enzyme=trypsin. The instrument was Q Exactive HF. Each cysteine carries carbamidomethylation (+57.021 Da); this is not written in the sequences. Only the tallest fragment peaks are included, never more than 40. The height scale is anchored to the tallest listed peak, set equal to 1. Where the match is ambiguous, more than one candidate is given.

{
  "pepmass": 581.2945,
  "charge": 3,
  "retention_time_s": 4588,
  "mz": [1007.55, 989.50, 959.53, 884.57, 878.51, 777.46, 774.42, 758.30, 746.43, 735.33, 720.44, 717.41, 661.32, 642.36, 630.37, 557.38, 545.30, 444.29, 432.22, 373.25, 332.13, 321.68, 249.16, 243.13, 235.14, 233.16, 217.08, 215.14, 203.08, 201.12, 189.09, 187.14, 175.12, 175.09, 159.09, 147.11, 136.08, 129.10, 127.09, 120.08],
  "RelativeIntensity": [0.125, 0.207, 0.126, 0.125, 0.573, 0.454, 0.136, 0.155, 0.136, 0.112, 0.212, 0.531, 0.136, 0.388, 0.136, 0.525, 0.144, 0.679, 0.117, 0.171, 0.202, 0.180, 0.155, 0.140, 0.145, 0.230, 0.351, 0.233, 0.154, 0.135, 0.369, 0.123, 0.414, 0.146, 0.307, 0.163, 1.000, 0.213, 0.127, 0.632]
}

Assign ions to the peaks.
120.08  immonium F
136.08  immonium Y
175.12  y1
189.09  a2
215.14  LE-CO internal
217.08  b2
243.13  LE internal
373.25  y3
444.29  y4
557.38  y5
720.44  y6
735.33  b7
777.46  y7
878.51  y8
1007.55  y9

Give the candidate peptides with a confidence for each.
#1 SEFSGNLETGYLAVVR (0.99)

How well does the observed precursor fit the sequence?
Calculated m/z: 581.2967; error: -3.8 ppm.

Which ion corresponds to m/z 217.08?
The annotation at m/z 217.08 is b2, which stands for the first 2 residues (SE), charge 1+.

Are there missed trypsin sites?
Zero missed sites.

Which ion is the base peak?
Peak m/z 136.08 -> immonium Y: the immonium ion of tyrosine.